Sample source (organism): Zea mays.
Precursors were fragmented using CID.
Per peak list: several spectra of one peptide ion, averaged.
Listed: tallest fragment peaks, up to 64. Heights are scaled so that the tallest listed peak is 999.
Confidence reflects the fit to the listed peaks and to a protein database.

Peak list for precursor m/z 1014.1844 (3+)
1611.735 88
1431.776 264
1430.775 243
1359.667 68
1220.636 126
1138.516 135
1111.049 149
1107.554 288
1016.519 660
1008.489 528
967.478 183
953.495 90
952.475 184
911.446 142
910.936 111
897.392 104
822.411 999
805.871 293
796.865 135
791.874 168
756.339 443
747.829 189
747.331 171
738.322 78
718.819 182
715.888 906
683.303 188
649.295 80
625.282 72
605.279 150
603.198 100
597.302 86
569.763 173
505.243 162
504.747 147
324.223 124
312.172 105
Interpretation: VSHGGWNSALEASSAGVPLLVWPQLGDHR - 0.90
Chemical formula: C136H206N40O40; Intensity explained: 87%; Cleavages seen: 12 of 28
Ions assigned: 822.411: y7, 715.888: y12^2, 1016.519: y19^2, 1008.489: y8, 756.339: b16^2, 805.871: b17^2, 1107.554: y9, 1431.776: y12 M+1, 1430.775: y12, 747.829: b16-NH3^2, 683.303: b14-H2O^2, 967.478: b20^2, 718.819: b15-H2O^2, 569.763: b11^2, 747.331: b16-H2O^2, 505.243: b10^2, 605.279: b12^2, 504.747: y8^2, 911.446: b19^2 M+1, 1138.516: b11, 796.865: b17-H2O^2, 1220.636: y10, 324.223: internal PLL, 910.936: b19^2, 312.172: y2, 597.302: y5, 738.322: b7